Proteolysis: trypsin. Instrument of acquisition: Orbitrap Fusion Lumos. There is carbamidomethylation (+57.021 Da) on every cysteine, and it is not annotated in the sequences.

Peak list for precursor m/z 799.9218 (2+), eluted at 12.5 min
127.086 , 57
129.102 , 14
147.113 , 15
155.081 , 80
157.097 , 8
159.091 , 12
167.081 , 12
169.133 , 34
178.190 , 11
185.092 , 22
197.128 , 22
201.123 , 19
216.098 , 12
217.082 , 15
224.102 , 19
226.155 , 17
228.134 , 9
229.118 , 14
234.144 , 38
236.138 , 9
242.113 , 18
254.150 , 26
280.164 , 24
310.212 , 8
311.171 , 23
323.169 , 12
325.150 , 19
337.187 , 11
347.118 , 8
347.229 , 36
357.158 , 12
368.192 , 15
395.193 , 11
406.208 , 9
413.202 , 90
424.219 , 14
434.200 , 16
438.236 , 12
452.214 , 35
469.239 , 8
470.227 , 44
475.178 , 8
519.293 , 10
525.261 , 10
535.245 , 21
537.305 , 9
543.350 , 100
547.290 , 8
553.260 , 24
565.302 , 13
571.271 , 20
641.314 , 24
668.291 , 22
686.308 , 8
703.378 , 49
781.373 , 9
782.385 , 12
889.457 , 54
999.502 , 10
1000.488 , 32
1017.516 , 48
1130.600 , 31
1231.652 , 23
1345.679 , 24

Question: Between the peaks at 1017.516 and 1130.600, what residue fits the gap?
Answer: Measured gap 113.084 versus residue mass 113.084: a match to leucine or isoleucine (L/I).

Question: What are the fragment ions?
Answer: 127.086 is a2, 129.102 is y1-H2O, 147.113 is y1, 155.081 is b2, 159.091 is imm(W), 169.133 is internal PV-CO, 197.128 is internal PV, 201.123 is internal LS, 216.098 is internal NT, 226.155 is a3, 234.144 is y2, 236.138 is b3-H2O, 254.150 is b3, 310.212 is internal PVL, 311.171 is internal PVN, 347.118 is internal WC, 347.229 is y3, 357.158 is internal CPV, 368.192 is b4, 452.214 is b5-NH3, 469.239 is b5, 475.178 is internal QWC, 543.350 is y5, 565.302 is b6-NH3, 703.378 is y6, 889.457 is y7, 999.502 is y8-H2O, 1000.488 is y8-NH3, 1017.516 is y8, 1130.600 is y9, 1231.652 is y10, 1345.679 is y11

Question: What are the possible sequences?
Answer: GPVNTIQWCPVLSK
Probability: 99%

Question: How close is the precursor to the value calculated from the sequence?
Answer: The deviation from the calculated m/z of 799.9216 is +0.2 ppm.

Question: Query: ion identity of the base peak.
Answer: The ion y5 gives the peak at m/z 543.350; it corresponds to the last 5 residues (PVLSK), charge 1+.

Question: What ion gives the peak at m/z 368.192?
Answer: The ion observed at m/z 368.192 is b4. It represents the first 4 residues (GPVN), charge 1+.